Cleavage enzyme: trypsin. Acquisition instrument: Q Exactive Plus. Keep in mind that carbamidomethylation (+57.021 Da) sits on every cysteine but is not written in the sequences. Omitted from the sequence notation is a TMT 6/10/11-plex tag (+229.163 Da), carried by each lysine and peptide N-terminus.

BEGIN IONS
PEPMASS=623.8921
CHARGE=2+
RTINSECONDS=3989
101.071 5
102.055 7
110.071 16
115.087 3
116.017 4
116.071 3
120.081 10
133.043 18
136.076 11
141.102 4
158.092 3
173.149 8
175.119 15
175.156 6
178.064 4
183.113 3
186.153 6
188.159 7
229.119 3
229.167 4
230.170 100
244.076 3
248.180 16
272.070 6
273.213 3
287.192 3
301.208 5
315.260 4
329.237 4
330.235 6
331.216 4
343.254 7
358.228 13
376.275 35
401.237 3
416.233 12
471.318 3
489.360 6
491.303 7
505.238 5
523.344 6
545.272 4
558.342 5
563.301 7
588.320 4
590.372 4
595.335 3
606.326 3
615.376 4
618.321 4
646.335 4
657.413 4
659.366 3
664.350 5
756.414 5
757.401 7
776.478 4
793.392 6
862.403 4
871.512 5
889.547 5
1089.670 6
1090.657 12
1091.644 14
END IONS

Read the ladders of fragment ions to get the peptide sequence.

The precursor ion at m/z 623.8921 carries charge 2+, so its neutral mass is 1245.770 Da.

y series, C-terminal residue first, counted from water plus a proton (19.018):
y1 376.275: +357.257 = K(+229.16)
y2 491.303: +115.028 = D
y3 590.372: +99.069 = V
y5 776.478: +186.106 = possibly S + V
y6 889.547: +113.069 = L/I
From the last y ion to the whole peptide (MH+): 357.23 = Q with the terminal +229.16

b-ion ladder, read starting at the N-terminus, from a single proton (1.007):
b1 358.228: +357.221 = Q with the terminal +229.16
b2 471.318: +113.090 = L/I
b3 558.342: +87.024 = S
b4 657.413: +99.071 = V
b6 871.512: +214.099 = possibly D + V
Subtracting water and the last b ion from MH+: 357.25 = K(+229.16)

QLSVVDK, calculated mass 1245.770 Da, is the peptide that was matched. Caveat: nothing in these steps tells L from I.

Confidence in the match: firm
What each peak is: 101.071 (Q immonium) | 230.170 (cleaved tag) | 330.235 (a1) | 358.228 (b1) | 376.275 (y1) | 471.318 (b2) | 491.303 (y2) | 558.342 (b3) | 590.372 (y3) | 615.376 (parent-NH3++) | 657.413 (b4) | 776.478 (y5) | 871.512 (b6) | 889.547 (y6)